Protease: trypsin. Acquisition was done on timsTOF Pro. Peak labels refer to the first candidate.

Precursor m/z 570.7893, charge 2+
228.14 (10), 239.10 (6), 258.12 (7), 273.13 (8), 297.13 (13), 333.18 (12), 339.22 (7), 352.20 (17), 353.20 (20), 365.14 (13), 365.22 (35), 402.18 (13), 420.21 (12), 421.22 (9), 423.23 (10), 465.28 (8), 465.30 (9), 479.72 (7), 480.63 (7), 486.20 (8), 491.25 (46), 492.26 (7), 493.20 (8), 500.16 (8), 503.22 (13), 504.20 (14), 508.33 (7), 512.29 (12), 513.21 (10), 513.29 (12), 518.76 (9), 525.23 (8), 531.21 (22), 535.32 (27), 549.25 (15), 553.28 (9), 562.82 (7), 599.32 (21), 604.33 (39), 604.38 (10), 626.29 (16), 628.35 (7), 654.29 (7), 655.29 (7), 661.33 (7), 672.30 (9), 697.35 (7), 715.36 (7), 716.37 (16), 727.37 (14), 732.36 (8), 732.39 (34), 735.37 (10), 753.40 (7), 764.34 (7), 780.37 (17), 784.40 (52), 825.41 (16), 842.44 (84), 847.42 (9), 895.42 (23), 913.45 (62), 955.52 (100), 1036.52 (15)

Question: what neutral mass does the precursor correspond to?
The calculation (m/z − 1.00728) × 2 returns 1139.564 Da.

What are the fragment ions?
y3 +FAK 365.22
y4 +F 512.29
y5 +S 599.32
y7 +GQ 784.40
y8 +E 913.45
b2 +NL 228.14
b5-NH3 525.23

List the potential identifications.
NLEGQSFFAK
Assignment confidence: confident, 99%

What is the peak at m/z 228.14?
The m/z 228.14 peak is b2, meaning the first 2 residues (NL), charge 1+.

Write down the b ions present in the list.
b2.

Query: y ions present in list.
y3, y4, y5, y7 and y8.